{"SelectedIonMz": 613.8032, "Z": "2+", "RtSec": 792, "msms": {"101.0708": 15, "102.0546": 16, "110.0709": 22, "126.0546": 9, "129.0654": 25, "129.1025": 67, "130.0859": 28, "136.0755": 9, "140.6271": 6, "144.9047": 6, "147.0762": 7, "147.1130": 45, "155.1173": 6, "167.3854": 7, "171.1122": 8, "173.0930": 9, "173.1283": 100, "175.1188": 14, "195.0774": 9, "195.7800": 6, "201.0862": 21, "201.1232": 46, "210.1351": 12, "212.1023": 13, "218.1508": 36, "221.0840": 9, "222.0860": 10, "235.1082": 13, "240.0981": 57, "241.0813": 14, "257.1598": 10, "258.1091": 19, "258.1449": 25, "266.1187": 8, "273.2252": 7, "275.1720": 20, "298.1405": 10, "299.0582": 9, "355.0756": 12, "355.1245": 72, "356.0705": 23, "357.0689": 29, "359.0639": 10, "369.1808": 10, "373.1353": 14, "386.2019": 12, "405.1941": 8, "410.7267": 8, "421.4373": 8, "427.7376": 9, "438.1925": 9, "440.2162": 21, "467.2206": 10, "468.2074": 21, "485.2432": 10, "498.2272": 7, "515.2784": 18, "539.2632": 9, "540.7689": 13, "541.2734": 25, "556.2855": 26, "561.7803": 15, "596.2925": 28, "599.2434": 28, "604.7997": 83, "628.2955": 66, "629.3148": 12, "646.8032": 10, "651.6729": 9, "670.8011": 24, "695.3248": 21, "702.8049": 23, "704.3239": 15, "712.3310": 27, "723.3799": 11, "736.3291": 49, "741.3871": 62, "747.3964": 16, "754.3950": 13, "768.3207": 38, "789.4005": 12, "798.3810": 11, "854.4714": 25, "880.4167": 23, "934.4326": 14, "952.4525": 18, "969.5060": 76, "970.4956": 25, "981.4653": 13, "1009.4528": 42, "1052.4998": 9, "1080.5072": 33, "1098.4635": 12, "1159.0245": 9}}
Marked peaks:
y(1): 147.1130
y(2): 218.1508
y(5): 515.2784
y(5)++: 258.1449
y(10)++: 556.2855
b(3): 369.1808
b(5): 599.2434
b(6): 712.3310
b(7)++: 405.1941
b(8): 880.4167
b(9): 1009.4528
b(10): 1080.5072
y(1)-H2O: 129.1025
y(1)-NH3: 130.0859
y(2)-NH3: 201.1232
a(9): 981.4653
a(10): 1052.4998
p-H2O++: 604.7997
PAE internal: 298.1405
immonium E: 102.0546
Candidate: DRPDDIPAEAK - near certain, 98%
Modified residues: none
Monoisotopic mass: 1225.5939 Da
Bonds covered: 8 of 10
Organism: Vibrio cholerae
Observed mass: 1225.592 Da

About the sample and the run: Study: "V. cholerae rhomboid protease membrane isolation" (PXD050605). The analysed material came from Vibrio cholerae O1 biovar El Tor str. N16961. Conditions of this sample: strain: N16961; material: membrane fraction; fraction: gel band 10. The enzyme used for digestion was trypsin. The instrument in this experiment was Orbitrap Fusion Lumos.